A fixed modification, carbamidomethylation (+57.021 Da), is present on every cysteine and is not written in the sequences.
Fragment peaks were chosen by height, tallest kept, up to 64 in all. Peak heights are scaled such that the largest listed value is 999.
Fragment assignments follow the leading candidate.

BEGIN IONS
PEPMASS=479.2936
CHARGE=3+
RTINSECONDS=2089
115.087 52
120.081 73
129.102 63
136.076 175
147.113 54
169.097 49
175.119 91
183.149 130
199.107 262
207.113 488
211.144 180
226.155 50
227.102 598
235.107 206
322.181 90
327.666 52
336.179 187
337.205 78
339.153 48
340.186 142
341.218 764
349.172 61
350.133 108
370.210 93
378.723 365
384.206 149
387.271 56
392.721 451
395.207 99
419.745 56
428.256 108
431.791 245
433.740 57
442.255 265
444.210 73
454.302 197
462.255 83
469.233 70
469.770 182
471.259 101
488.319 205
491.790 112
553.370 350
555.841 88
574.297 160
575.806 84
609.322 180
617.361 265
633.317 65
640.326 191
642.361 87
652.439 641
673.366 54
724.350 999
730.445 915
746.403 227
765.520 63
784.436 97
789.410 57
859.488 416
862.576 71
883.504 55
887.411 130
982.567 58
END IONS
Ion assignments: 129.10 (y1-H2O); 136.08 (Imm-Y); 147.11 (y1); 226.16 (b2); 327.67 (b6-NH3++); 336.18 (b6++); 341.22 (y3); 384.21 (b7-NH3++); 392.72 (b7++); 431.79 (y8++); 433.74 (b8-NH3++); 442.26 (b8++); 454.30 (y4); 491.79 (b9++); 553.37 (y5); 574.30 (b5); 652.44 (y6); 765.52 (y7); 784.44 (b7); 862.58 (y8); 883.50 (b8); 982.57 (b9)
Best hit: PKYGQPLVVIPPK, 0.99
Mods: none
Chemical formula: C70H114N16O16
Calculated monoisotopic mass: 1434.8599 Da
Precursor mass error: -0.6 ppm
Intensity explained: 35%
Precursor neutral mass: 1434.859 Da
Order not shown by the fragments: P1-K2, Y3-Q5

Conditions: Recorded for this sample: run type: standard. Precursors were fragmented using HCD. Sample: chemically synthesised peptides.